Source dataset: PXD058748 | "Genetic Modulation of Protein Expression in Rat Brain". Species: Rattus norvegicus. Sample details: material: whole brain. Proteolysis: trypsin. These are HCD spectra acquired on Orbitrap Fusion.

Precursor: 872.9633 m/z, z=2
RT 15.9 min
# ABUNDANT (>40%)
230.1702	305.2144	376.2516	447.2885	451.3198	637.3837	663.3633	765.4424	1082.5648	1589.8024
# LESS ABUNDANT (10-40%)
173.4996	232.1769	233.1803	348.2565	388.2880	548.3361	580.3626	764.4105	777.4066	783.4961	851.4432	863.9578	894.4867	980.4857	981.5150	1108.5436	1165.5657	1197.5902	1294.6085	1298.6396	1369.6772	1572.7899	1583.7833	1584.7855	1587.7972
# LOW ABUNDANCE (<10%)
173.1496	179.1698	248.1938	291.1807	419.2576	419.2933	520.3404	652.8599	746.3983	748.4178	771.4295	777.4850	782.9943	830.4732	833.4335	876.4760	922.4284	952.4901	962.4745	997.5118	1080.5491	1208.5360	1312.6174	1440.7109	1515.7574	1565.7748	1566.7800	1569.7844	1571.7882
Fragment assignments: 663.3633 b4; 376.2516 b1; 451.3198 y1; 637.3837 y3; 447.2885 b2; 305.2144 tag ion; 1082.5648 y7; 765.4424 y4; 980.4857 b7; 348.2565 a1; 764.4105 b5; 1108.5436 b8; 851.4432 b6; 548.3361 b3; 1294.6085 b10; 580.3626 y2; 981.5150 y6; 1369.6772 y10; 863.9578 parent-H2O^2; 894.4867 y5; 1165.5657 b9; 1197.5902 y8; 1298.6396 y9; 419.2933 a2; 748.4178 y4-NH3; 962.4745 b7-H2O; 876.4760 y5-H2O; 833.4335 b6-H2O; 952.4901 a7; 520.3404 a3; 746.3983 b5-H2O; 1080.5491 a8
Interpretation: (tmtpro)-AATDTSEQGEK(tmtpro) (confidence 0.99)
Modifications: a TMTpro tag on the N-terminus and a TMTpro tag on K11 | Formula: C60[13C]14H123N15[15N]4O28 | Share of listed intensity explained: 67% | Measured neutral mass: 1743.912 Da | Residues the ladder does not order: none